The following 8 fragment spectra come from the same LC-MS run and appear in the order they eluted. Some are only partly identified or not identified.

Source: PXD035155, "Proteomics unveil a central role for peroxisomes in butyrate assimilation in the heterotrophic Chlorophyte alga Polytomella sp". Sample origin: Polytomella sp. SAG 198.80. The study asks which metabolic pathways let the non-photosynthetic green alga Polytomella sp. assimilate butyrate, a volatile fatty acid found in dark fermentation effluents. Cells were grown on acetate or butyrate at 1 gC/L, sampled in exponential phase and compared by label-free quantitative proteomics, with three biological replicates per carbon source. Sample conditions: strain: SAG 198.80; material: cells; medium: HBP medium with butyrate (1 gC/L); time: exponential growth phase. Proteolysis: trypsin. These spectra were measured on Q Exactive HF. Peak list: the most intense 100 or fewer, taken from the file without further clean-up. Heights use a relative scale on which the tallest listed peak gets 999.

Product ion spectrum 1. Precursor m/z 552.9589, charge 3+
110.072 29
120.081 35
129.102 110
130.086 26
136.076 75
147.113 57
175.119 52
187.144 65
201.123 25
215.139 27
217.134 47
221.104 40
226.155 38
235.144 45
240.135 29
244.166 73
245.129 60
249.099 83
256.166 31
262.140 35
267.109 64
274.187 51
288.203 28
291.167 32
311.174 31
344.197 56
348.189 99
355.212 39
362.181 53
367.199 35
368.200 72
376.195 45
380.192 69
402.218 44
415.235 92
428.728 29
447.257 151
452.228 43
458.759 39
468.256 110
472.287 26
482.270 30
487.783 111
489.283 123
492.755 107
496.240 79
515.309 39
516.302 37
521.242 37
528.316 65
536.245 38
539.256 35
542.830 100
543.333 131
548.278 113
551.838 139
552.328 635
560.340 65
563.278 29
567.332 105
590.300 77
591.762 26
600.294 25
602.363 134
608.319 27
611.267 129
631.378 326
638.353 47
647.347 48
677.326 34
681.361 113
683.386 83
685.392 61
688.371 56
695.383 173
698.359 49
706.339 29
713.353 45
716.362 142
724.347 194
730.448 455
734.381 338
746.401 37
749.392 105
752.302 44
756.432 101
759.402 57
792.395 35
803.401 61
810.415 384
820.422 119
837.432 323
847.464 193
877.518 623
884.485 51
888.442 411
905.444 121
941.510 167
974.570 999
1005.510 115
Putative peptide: EKELAYLDGAVSHPK - 0.99
Matched intensity: 20%; Source protein: Phosphoglycerate kinase (A6XGS2); Protein positions: 213-227
Peak identities:
147.11  y1
244.17  y2
468.26  y4
567.33  y5
638.35  y6
695.38  y7
348.19  y7++
810.42  y8
734.38  b6
847.46  b7
129.10  y1-H2O
130.09  y1-NH3
226.16  y2-H2O
311.17  y6-NH3++
792.40  y8-H2O
240.14  b2-H2O
482.27  b4-H2O
716.36  b6-H2O
698.36  b13-H2O++
110.07  imm H
136.08  imm Y

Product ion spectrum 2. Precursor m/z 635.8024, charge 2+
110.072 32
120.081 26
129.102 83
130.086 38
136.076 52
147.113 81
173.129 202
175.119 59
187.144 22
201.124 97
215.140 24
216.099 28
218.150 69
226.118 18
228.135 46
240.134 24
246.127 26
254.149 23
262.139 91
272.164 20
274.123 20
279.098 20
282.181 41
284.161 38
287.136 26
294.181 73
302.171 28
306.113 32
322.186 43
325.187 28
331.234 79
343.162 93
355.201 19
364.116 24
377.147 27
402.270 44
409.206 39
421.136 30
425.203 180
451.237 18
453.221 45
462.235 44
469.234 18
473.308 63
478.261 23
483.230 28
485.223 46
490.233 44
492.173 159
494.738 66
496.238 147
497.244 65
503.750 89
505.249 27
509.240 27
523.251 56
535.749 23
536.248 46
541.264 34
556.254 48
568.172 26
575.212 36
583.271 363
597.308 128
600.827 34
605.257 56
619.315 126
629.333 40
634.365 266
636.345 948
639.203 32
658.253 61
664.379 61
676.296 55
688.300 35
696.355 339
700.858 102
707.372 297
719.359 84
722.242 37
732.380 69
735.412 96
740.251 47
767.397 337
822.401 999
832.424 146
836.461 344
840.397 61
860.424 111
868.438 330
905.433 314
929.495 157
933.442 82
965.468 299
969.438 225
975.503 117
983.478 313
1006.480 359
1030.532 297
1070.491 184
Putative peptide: SLTM(+15.99)DAM(+31.99)AALAK - 0.90
Matched intensity: 27%; Source protein: Citrate synthase (PPAR00522_LOCUS15355, A0A6U0X887); Protein positions: 452-463
Peak identities:
147.11  y1
218.15  y2
331.23  y3
402.27  y4
473.31  y5
707.37  y7
822.40  y8
969.44  y9
485.22  y9++
1070.49  y10
535.75  y10++
201.12  b2
302.17  b3
129.10  y1-H2O
130.09  y1-NH3
619.32  y6-NH3
453.22  y9-CH4SO++
503.75  y10-CH4SO++
284.16  b3-H2O
173.13  a2
306.11  internal AM(+31.99)A
364.12  internal TM(+15.99)D
377.15  internal AM(+31.99)AA
421.14  internal DAM(+31.99)A

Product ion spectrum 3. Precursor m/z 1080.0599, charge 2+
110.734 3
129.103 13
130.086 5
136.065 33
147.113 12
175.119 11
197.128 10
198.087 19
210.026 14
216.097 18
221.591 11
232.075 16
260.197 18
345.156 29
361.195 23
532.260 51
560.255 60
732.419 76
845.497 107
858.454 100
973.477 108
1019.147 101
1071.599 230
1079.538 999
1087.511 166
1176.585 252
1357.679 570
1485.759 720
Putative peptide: GSALC(+57.02)ALKGDNPELGTNSILK at M+1 - 0.99
Matched intensity: 60%; Source protein: Elongation factor Tu (PPAR00522_LOCUS2079, A0A7S0UPJ5); Protein positions: 204-224
Peak identities:
147.11  y1
260.20  y2
732.42  y7
845.50  y8
1071.60  y10
1357.68  y13
1485.76  y14
216.10  b3
560.26  b6
858.45  b9
973.48  b10
1087.51  b11
129.10  y1-H2O
130.09  y1-NH3
198.09  b3-H2O
232.08  internal C(+57.02)A
345.16  internal ALC(+57.02)

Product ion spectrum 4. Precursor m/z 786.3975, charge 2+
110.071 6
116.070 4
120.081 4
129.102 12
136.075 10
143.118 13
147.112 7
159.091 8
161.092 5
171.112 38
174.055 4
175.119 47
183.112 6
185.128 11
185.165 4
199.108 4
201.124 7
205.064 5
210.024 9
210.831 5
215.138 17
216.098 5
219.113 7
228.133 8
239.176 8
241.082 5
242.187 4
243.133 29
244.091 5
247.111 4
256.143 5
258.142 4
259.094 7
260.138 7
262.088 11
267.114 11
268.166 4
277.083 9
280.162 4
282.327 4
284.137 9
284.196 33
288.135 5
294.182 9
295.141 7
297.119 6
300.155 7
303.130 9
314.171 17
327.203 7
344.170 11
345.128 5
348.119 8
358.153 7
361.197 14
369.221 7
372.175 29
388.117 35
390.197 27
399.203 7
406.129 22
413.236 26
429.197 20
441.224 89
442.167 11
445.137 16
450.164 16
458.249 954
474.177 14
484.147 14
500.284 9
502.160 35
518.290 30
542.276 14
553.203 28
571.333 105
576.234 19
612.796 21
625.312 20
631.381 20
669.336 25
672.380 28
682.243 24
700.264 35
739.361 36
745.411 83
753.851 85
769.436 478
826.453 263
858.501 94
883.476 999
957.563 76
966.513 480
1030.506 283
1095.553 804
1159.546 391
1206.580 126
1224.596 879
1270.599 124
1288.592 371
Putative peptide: IAVEEM(+15.99)GGPTIPWR - 0.75
Peak identities:
175.12  y1
361.20  y2
458.25  y3
571.33  y4
672.38  y5
769.44  y6
826.45  y7
883.48  y8
1030.51  y9
1159.55  y10
1288.59  y11
185.13  b2
284.20  b3
413.24  b4
542.28  b5
344.17  y2-NH3
441.22  y3-NH3
966.51  y9-CH4SO
1095.55  y10-CH4SO
1224.60  y11-CH4SO
625.31  b6-CH4SO
739.36  b8-CH4SO
143.12  internal AV-CO
171.11  internal AV
199.11  internal PT
205.06  internal M(+15.99)G
215.14  internal TI
256.14  internal PW-CO
277.08  internal EM(+15.99)
284.14  internal PW
300.16  internal AVE
388.12  internal EEM(+15.99)-H2O
406.13  internal EEM(+15.99)
429.20  internal AVEE
159.09  imm W

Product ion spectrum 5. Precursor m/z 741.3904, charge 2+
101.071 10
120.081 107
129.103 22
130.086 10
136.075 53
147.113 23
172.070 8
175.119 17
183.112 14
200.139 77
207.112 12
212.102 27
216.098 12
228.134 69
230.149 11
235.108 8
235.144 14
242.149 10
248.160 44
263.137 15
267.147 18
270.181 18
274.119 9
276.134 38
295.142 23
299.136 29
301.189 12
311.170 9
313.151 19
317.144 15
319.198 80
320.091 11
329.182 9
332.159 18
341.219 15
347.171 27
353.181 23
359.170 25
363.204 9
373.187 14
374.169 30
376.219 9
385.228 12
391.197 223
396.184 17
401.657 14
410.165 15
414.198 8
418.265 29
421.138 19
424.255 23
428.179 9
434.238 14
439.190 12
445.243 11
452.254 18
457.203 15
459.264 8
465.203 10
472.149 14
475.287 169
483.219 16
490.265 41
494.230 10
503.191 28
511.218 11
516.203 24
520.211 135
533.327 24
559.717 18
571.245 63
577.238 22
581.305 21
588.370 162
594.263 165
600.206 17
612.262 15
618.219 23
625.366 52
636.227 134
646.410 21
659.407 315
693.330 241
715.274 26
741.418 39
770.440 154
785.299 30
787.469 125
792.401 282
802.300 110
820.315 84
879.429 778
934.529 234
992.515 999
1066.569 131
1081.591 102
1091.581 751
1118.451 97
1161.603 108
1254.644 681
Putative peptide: NLYVISVVGW(+31.99)GSR - 0.85
Matched intensity: 59%; Source protein: 60S ribosomal protein L23 (PPAR00522_LOCUS13739, A0A7S0YIV3); Protein positions: 36-48
Peak identities:
175.12  y1
594.26  y5
693.33  y6
347.17  y6++
792.40  y7
879.43  y8
992.52  y9
1091.58  y10
1254.64  y11
228.13  b2
391.20  b3
490.27  b4
520.21  y4-NH3
577.24  y5-NH3
373.19  b3-H2O
374.17  b3-NH3
200.14  a2
363.20  a3
235.14  internal YV-CO
263.14  internal YV
376.22  internal LYV
136.08  imm Y

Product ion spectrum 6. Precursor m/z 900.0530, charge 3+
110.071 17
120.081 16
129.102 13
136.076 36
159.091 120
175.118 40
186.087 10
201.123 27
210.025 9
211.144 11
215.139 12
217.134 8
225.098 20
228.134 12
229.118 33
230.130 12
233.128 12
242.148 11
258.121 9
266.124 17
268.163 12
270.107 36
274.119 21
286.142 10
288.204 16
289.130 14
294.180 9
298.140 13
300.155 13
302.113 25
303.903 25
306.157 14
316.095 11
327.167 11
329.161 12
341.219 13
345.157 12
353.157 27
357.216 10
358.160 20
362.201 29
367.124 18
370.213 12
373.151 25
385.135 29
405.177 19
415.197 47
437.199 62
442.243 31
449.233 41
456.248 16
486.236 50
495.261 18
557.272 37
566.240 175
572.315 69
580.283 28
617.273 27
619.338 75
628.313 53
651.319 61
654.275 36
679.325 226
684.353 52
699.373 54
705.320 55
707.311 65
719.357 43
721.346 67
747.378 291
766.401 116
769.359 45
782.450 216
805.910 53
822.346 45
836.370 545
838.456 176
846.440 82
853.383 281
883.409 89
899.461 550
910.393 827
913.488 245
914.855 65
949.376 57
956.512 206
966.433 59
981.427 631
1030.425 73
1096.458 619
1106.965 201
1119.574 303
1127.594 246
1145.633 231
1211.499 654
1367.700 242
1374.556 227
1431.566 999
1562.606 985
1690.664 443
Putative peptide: LDWAANLSHQMGYDDAGC(+71.04)IEMMR - 0.75
Peak identities:
175.12  y1
306.16  y2
437.20  y3
566.24  y4
679.33  y5
910.39  y7
981.43  y8
1096.46  y9
1374.56  y11
1431.57  y12
1562.61  y13
1690.66  y14
1106.97  y19++
229.12  b2
415.20  b3
486.24  b4
557.27  b5
289.13  y2-NH3
949.38  y16-NH3++
201.12  a2
186.09  internal AN
225.10  internal SH
228.13  internal NL
230.13  internal WA-CO
258.12  internal WA
266.12  internal HQ
274.12  internal DW-CO
302.11  internal DW
329.16  internal WAA
345.16  internal GC(+71.04)I
353.16  internal SHQ
373.15  internal DWA
110.07  imm H
136.08  imm Y
159.09  imm W

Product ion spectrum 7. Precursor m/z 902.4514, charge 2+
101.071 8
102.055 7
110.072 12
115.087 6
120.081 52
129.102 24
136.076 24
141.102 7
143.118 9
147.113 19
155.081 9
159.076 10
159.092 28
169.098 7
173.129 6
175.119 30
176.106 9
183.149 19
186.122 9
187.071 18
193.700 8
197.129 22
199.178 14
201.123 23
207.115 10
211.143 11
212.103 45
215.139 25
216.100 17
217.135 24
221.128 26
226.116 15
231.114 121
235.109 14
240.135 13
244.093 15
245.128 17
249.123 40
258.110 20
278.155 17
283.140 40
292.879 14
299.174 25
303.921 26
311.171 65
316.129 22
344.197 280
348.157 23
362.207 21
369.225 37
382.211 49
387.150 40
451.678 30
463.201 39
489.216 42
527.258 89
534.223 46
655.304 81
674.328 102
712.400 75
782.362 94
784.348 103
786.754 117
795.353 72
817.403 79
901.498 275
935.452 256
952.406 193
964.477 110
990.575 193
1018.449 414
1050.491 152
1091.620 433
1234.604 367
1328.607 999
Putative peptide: FTLLPNVSFEYDVMK at M+1 - 0.99
Matched intensity: 42%; Source protein: Uncharacterized protein (PPAR00522_LOCUS7803, A0A7S0UTY2); Protein positions: 294-308
Peak identities:
147.11  y1
278.16  y2
655.30  y5
784.35  y6
1018.45  y8
1328.61  y11
249.12  b2
362.21  b3
129.10  y1-H2O
231.11  b2-H2O
344.20  b3-H2O
221.13  a2
183.15  internal LP-CO
197.13  internal TL-H2O
211.14  internal LP
212.10  internal PN
215.14  internal TL
235.11  internal SF
311.17  internal PNV
102.06  imm E
120.08  imm F
136.08  imm Y

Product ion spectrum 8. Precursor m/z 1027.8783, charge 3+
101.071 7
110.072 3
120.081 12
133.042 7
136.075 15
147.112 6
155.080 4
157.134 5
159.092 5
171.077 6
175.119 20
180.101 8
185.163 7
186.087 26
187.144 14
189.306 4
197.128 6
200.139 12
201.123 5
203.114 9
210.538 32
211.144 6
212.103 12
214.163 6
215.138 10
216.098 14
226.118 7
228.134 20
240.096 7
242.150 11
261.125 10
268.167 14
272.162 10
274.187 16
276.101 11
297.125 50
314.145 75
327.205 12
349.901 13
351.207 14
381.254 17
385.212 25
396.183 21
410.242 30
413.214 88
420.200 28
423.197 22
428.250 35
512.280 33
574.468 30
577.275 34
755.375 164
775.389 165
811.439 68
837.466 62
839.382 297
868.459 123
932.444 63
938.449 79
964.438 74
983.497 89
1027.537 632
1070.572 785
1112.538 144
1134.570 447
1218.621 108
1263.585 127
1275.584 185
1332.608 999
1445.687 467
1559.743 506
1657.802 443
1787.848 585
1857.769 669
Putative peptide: GQQVVVLSQVLAAEVNIGYEDLHNTEVR at M+1 - 0.98
Matched intensity: 53%; Source protein: Protease Do-like PDZ domain-containing protein (PPAR00522_LOCUS5740, A0A7S0YCR3); Protein positions: 496-523
Peak identities:
175.12  y1
274.19  y2
755.38  y6
868.46  y7
983.50  y8
1112.54  y9
1275.58  y10
1332.61  y11
1445.69  y12
1559.74  y13
1787.85  y15
186.09  b2
314.15  b3
413.21  b4
512.28  b5
385.21  y3-H2O
297.13  b3-NH3
396.18  b4-NH3
1027.54  precursor+++
200.14  internal QV-CO
201.12  internal LS
216.10  internal SQ
228.13  internal QV
428.25  internal VLSQ
101.07  imm Q
110.07  imm H
136.08  imm Y